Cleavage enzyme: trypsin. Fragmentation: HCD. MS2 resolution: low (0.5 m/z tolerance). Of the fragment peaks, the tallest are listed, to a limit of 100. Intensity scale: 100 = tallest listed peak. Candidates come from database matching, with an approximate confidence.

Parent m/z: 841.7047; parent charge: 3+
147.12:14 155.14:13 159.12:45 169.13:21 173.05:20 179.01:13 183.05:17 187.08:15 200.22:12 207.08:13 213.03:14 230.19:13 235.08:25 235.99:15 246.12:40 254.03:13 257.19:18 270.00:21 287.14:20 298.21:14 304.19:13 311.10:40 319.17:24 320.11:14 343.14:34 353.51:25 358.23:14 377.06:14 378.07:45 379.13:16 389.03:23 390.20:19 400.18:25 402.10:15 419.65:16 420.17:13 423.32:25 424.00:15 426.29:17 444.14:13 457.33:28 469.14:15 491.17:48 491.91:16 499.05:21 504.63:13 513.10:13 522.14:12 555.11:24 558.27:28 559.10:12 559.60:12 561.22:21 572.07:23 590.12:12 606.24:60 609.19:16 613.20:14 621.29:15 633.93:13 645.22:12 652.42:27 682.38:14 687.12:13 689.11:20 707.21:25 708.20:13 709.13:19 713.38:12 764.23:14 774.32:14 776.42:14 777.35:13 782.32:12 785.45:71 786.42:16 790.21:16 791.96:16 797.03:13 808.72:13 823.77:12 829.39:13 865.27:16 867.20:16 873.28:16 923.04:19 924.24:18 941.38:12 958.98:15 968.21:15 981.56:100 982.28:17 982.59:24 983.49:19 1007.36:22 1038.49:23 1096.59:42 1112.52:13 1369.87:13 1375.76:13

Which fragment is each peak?
m/z 981.56: y9
m/z 785.45: y7
m/z 606.24: b4
m/z 491.17: b3
m/z 378.07: b2
m/z 1096.59: y10
m/z 246.12: y2
m/z 343.14: y3
m/z 457.33: y4
m/z 558.27: y5
m/z 707.21: b5
m/z 1007.36: b8-H2O
m/z 379.13: b2 M+1
m/z 786.42: y7 M+1
m/z 867.20: b6
m/z 147.12: y1
m/z 708.20: b5 M+1
m/z 829.39: y15++
m/z 559.10: y5 M+1

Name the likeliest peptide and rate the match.
  [+57.0215]-C[+57.0215]C[+57.0215]LDTC[+57.0215]GTEC[+57.0215]LDPVNITNPVK [good, 90%]

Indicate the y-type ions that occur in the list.
y1, y2, y3, y4, y5, y7, y9, y10 and y15.